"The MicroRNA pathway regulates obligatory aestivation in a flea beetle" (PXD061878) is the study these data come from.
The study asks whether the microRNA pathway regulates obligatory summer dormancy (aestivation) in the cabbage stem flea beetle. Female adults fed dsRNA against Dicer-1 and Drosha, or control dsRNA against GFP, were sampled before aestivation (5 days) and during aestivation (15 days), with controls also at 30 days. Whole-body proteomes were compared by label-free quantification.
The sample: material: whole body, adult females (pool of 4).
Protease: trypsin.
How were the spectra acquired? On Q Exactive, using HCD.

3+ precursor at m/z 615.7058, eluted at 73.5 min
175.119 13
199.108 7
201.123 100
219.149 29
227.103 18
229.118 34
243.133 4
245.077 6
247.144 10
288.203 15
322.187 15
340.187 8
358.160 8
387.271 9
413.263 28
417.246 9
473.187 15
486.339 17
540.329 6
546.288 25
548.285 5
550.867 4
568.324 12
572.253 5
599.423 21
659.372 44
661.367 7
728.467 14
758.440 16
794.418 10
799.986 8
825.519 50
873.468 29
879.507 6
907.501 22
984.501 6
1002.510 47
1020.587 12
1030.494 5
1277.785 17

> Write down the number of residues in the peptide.
It contains 16 residues.

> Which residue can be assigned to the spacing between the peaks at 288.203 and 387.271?
Between the peaks lies a gap of 99.068, matching valine (V), for which the residue mass is 99.068.

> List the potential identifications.
1. FVIAHPEILPELVVLR (very strong, 99%)

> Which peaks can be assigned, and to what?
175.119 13 y_1
199.108 7 internal-PE-CO
201.123 100 ?
219.149 29 a_2
227.103 18 internal-PE
229.118 34 ?
243.133 4 internal-EI
245.077 6 ?
247.144 10 b_2
288.203 15 y_2
322.187 15 internal-IAH
340.187 8 internal-PEI
358.160 8 ?
387.271 9 y_3
413.263 28 y_7 2+
417.246 9 ?
473.187 15 ?
486.339 17 y_4
540.329 6 a_5
546.288 25 ?
548.285 5 ?
550.867 4 ?
568.324 12 b_5
572.253 5 ?
599.423 21 y_5
659.372 44 ?
661.367 7 ?
728.467 14 y_6
758.440 16 ?
794.418 10 b_7
799.986 8 y_14 2+
825.519 50 y_7
873.468 29 ?
879.507 6 a_8
907.501 22 b_8
984.501 6 ?
1002.510 47 ?
1020.587 12 b_9
1030.494 5 ?
1277.785 17 y_11

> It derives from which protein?
Mitochondrial ribosomal protein L1 (PSYICH_LOCUS13755, A0A9P0D3L4), residues 210 to 225.

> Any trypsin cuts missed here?
No site was missed.